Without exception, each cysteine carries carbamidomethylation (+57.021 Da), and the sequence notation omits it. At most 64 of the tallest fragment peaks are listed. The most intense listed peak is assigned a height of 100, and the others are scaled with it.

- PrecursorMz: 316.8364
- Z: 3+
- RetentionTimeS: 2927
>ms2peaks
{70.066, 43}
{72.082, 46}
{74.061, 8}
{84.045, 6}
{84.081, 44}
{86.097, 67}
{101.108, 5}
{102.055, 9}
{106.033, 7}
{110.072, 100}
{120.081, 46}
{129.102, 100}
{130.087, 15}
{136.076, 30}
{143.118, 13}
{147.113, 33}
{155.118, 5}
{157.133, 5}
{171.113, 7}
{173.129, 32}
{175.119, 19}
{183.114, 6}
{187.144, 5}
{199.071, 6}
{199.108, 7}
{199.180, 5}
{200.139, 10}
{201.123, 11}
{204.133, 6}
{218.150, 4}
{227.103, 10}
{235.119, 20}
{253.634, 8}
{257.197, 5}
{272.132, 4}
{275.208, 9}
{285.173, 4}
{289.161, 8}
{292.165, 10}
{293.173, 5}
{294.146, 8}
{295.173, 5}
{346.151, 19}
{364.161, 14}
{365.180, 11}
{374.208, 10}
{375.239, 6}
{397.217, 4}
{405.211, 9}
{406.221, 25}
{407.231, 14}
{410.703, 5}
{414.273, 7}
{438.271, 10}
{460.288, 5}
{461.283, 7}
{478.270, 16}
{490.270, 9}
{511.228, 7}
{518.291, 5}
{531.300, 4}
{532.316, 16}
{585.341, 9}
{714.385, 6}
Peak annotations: 129.102: y(1)-H2O | 110.072: immonium H | 120.081: immonium F | 84.081: immonium K-NH3 | 70.066: immonium P | 147.113: y(1) | 136.076: immonium Y | 406.221: y(6)^2 | 235.119: b(2) | 346.151: b(3)-H2O | 130.087: y(1)-NH3 | 364.161: b(3) | 438.271: y(3) | 102.055: immonium E | 275.208: y(2) | 585.341: y(4) | 74.061: y(1)^2 | 511.228: b(4) | 84.045: immonium E-H2O | 714.385: y(5) | 293.173: y(4)^2 | 257.197: y(2)-H2O | 101.108: immonium K | 397.217: y(6)-H2O^2
Interpretation: HPEFYKK
Confidence in the match: 99%
Other candidates: -
Calculated monoisotopic mass: 947.4865 Da
Share of listed intensity explained: 56%
Bonds covered: 6 of 6
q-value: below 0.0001
Observed mass: 947.487 Da
Residues whose order the peaks leave open: none

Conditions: Sample details: organism: Synechococcus; treatment: cyanophage infection. Proteins were subjected to digestion with trypsin. Instrument used: Q Exactive. Fragmentation used: HCD.